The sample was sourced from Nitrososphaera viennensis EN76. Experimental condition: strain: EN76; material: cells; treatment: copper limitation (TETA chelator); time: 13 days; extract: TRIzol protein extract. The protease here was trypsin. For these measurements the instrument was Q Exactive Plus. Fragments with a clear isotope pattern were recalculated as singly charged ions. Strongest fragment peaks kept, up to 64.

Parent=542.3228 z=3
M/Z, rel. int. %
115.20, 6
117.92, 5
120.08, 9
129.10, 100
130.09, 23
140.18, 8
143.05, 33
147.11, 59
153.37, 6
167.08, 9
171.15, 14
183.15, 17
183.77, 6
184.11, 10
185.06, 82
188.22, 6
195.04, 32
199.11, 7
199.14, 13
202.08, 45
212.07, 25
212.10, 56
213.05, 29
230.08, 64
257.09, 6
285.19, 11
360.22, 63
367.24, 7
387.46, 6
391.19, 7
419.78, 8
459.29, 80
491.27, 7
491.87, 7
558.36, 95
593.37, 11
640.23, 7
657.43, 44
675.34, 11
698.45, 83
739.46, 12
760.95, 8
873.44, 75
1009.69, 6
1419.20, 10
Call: DNPIRPFKVVVGGVK
Posterior probability: 99%
PTMs: none
Chemical formula: C75H125N21O19
Precursor error: +0.3 ppm
Intensity explained: 70%
Backbone bonds with an ion: 7 of 14
From protein: Phosphoglycerate kinase (pgk, A0A060HG26)
Residues: 190-204
Species: Nitrososphaera viennensis
Neutral mass: 1623.947 Da
Peak labels:
* 147.11 = y1
* 360.22 = y4
* 459.29 = y5
* 558.36 = y6
* 657.43 = y7
* 593.37 = y11^2
* 698.45 = y13^2
* 230.08 = b2
* 129.10 = y1-H2O
* 130.09 = y1-NH3
* 285.19 = y3-H2O
* 212.07 = b2-H2O
* 213.05 = b2-NH3
* 202.08 = a2
* 171.15 = VV-CO internal
* 184.11 = NP-CO internal
* 199.14 = VV internal
* 212.10 = NP internal
* 367.24 = PIR internal
* 739.46 = PIRPFK internal
* 120.08 = imm F